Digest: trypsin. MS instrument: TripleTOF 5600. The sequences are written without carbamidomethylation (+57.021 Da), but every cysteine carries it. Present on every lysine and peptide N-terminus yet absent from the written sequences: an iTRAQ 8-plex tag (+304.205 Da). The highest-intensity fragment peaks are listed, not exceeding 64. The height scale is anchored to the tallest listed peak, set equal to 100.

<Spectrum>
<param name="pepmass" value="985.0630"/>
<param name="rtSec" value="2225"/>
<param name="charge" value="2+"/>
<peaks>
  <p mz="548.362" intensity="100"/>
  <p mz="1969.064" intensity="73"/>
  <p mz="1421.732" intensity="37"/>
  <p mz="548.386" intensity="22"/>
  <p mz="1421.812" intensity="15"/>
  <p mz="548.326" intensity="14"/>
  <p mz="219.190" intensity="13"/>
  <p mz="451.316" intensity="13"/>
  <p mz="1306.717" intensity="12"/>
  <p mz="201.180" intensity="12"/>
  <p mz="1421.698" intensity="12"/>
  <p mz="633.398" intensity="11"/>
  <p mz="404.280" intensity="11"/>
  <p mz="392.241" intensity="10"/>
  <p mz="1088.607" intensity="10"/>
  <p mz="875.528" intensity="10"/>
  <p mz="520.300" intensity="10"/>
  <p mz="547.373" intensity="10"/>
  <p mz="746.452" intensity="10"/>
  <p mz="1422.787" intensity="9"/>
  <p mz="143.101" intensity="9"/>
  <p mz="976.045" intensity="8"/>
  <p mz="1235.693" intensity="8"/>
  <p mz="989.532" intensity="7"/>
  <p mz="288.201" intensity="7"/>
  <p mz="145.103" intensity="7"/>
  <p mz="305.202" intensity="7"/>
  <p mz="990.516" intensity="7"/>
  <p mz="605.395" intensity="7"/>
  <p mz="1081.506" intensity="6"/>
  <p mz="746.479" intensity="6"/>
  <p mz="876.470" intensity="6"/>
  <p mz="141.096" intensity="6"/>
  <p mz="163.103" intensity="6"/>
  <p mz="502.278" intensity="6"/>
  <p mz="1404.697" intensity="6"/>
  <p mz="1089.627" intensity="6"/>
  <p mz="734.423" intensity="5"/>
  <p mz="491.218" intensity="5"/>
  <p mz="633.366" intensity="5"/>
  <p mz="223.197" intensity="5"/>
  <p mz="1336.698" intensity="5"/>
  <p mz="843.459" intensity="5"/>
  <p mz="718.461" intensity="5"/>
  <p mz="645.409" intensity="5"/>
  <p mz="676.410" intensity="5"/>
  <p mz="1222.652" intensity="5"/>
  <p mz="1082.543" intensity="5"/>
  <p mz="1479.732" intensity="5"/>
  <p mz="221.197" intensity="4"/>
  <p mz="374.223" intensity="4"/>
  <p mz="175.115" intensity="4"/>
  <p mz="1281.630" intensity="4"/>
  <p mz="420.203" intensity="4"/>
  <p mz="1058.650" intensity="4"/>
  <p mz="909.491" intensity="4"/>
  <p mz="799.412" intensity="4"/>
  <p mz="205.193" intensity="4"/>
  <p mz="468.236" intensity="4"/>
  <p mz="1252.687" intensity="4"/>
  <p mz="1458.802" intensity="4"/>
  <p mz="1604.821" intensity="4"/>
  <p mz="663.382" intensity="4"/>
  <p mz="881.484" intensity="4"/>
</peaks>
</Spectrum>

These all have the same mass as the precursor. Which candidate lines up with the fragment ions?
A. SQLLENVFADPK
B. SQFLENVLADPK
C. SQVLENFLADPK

Which one? A, SQLLENVFADPK. Looking at matched b and y ions, we get 12 for A, 9 for B and 8 for C.

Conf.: 99%
Fragment assignments: 548.362 is y2 | 1421.732 is b10 | 451.316 is y1 | 1306.717 is b9 | 633.398 is b3 | 392.241 is b1 | 1088.607 is b7 | 875.528 is b5 | 520.300 is b2 | 976.045 is precursor-H2O^2 | 1235.693 is b8 | 989.532 is b6 | 605.395 is a3 | 746.479 is b4 | 1404.697 is b10-NH3 | 734.423 is y4 | 663.382 is y3 | 881.484 is y5